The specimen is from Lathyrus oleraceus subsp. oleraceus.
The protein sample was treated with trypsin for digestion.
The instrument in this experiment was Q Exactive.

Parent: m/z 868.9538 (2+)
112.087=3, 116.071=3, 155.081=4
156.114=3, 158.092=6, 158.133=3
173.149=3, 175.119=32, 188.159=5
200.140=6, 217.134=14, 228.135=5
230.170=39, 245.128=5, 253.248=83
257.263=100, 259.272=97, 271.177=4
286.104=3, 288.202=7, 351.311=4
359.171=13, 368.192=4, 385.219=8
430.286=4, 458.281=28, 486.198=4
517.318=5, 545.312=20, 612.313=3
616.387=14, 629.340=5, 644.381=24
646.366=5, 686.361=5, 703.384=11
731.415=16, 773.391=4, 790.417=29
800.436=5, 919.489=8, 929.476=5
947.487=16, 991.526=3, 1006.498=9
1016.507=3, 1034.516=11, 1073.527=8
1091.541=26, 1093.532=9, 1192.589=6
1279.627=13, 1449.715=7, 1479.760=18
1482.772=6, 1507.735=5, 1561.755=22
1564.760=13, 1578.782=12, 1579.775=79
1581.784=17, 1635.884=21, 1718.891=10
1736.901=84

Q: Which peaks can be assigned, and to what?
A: 175.119: y1, 288.202: y2, 646.366: y5, 703.384: y6, 790.417: y7, 1006.498: y9, 1093.532: y10, 1192.589: y11, 1279.627: y12, 458.281: b1, 545.312: b2, 644.381: b3, 731.415: b4, 947.487: b6, 1034.516: b7, 1091.541: b8, 1449.715: b11, 158.092: y1-NH3, 271.177: y2-NH3, 385.219: y3-NH3, 629.340: y5-NH3, 686.361: y6-NH3, 773.391: y7-NH3, 800.436: b5-H2O, 929.476: b6-H2O, 1016.507: b7-H2O, 1073.527: b8-H2O, 430.286: a1, 517.318: a2, 616.387: a3, 919.489: a6, 1736.901: p, 359.171: internal PFN, 112.087: imm(R-NH3), 230.170: whole tag

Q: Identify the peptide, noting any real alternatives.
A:
* (tmt)-K(succ)SVSSESGPFNLR (90%)

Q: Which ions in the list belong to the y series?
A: y1, y2, y5, y6, y7, y9, y10, y11 and y12.

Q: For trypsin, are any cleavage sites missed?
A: Count: 0.

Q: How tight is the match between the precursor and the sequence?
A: Expected m/z 868.9545; deviation -0.8 ppm.